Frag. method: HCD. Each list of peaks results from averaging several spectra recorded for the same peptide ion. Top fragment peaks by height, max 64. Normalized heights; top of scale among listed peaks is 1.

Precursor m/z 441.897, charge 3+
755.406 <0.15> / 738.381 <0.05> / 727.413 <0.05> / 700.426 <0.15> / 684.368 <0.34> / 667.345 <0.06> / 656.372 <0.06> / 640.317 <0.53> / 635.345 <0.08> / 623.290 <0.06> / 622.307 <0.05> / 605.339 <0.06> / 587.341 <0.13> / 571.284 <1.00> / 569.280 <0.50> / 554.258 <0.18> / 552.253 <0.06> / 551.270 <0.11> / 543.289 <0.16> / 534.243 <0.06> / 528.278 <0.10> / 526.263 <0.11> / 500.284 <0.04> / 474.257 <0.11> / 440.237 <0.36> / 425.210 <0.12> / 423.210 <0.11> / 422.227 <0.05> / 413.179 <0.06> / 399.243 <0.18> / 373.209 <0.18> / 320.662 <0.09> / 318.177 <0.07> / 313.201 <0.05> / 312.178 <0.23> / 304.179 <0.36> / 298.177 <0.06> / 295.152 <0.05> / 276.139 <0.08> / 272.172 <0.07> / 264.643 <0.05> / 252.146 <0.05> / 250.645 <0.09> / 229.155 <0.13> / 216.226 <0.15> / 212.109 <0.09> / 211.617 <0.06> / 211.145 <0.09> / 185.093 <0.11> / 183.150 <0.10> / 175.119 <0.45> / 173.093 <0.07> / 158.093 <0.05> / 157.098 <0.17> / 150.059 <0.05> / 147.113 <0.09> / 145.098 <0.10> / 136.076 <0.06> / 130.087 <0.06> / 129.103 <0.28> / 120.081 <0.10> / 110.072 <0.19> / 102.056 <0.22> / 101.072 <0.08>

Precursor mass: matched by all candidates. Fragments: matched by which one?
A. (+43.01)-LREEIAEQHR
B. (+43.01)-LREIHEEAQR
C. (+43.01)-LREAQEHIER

A - (+43.01)-LREEIAEQHR.

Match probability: 99%
Interpreted peaks: 571.284 b4; 640.317 y5; 569.280 y4; 175.119 y1; 440.237 y3; 684.368 b5; 129.103 a1; 312.178 y2; 102.056 imm. E; 110.072 imm. H; 554.258 b4-NH3; 157.098 b1; 543.289 a4; 755.406 b6; 551.270 y4-H2O; 423.210 y3-NH3; 528.278 int REEI; 212.109 y3-NH3++; 320.662 y5++; 276.139 y4-H2O++; 101.072 imm. Q; 623.290 y5-NH3; 667.345 b5-NH3; 552.253 y4-NH3; 656.372 a5; 295.152 y2-NH3; 422.227 y3-H2O; 738.381 b6-NH3; 158.093 y1-NH3; 622.307 y5-H2O; 313.201 b2; 727.413 a6